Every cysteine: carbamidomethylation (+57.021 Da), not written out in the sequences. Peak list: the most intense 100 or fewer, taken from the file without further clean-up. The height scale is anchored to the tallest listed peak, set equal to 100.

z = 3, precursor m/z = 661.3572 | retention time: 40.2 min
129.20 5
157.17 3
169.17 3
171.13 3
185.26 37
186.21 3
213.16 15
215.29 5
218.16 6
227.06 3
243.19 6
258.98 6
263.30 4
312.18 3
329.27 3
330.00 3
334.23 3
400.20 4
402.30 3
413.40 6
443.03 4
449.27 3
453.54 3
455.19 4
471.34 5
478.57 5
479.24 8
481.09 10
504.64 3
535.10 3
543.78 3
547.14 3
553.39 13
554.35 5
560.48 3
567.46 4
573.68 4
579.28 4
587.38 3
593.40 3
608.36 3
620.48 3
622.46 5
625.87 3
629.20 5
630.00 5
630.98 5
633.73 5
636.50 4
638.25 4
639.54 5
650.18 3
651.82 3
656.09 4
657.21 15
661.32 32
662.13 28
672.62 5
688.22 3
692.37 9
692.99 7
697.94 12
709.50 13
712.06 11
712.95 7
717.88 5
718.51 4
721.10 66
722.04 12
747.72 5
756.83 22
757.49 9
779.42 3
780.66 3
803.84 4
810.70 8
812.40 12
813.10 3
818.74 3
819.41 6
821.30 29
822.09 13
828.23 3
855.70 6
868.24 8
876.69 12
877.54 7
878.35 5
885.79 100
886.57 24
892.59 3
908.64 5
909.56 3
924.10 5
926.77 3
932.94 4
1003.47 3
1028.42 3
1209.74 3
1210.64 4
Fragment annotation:
| m/z | ion |
|---|---|
| 560.48 | y4 |
| 721.10 | y12²⁺ |
| 481.09 | y12³⁺ |
| 756.83 | y13²⁺ +A |
| 821.30 | y14²⁺ +E |
| 885.79 | y15²⁺ +E |
| 213.16 | b2 +VI |
| 471.34 | b4 +EE |
| 876.69 | y15-H2O²⁺ |
| 185.26 | a2 |
| 712.06 | b13²⁺ or y12-H2O²⁺ |
| 812.40 | y14-NH3²⁺ or y14-H2O²⁺ |
Peptide: VIEEAPSPLLDEETRRK
Confidence: 99%
Mods: none | Molecular formula: C85H144N24O30 | Monoisotopic mass: 1981.0480 Da | Bond coverage: 5 of 16 | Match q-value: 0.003

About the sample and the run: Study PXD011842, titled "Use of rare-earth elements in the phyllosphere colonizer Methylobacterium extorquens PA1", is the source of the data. Biological source: Methylorubrum extorquens PA1. Conditions of this sample: strain: PA1; material: bacterial cells. The proteins underwent trypsin digestion. Mass spectrometer Orbitrap Fusion, fragmentation HCD. Expect fragment mass errors of up to 0.5 m/z.